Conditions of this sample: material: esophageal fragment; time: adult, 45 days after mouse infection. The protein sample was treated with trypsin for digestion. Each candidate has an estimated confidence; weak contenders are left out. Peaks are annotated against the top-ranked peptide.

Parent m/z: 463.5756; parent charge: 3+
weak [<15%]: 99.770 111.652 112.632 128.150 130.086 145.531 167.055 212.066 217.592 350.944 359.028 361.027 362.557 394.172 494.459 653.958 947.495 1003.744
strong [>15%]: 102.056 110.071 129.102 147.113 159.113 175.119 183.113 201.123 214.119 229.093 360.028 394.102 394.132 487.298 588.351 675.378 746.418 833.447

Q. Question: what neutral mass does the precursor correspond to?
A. Multiplying (m/z − 1.00728) by 3 gives a neutral mass of 1387.705 Da.

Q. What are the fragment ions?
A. 175.119 is y1 +R, 487.298 is y4 +PSK, 588.351 is y5 +T, 675.378 is y6 +S, 746.418 is y7 +A, 833.447 is y8 +S, 947.495 is y9 +N, 102.056 is a1, 201.123 is a2, 214.119 is VN internal, 229.093 is NN internal

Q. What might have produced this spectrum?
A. EVVNNSASTPSKR, probability 99%